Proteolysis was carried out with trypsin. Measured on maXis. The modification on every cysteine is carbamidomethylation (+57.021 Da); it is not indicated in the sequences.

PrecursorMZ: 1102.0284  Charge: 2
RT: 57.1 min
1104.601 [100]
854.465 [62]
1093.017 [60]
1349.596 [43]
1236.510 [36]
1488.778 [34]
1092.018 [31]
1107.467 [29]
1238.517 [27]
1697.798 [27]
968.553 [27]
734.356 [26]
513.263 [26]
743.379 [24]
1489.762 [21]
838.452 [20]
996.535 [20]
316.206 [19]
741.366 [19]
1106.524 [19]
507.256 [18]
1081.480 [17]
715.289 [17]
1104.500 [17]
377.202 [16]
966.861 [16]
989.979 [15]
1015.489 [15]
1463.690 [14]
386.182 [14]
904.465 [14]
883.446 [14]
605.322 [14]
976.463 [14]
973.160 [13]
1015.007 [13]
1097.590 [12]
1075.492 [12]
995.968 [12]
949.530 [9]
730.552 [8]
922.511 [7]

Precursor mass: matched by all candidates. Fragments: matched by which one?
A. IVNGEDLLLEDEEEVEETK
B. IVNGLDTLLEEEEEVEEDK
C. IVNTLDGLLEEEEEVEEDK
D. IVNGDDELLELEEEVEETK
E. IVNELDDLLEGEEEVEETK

Choose A, IVNGEDLLLEDEEEVEETK. Matched ions (b and y): 11 for A, 1 for B, 1 for C, 5 for D and 5 for E.

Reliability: 0.99
Peak identities:
377.20	y3
513.26	b5
605.32	y5
734.36	y6
741.37	b7
854.47	b8
949.53	b9-H2O
995.97	y17 2+
1093.02	parent-H2O 2+
1107.47	y9
1236.51	y10
1349.60	y11
1697.80	b15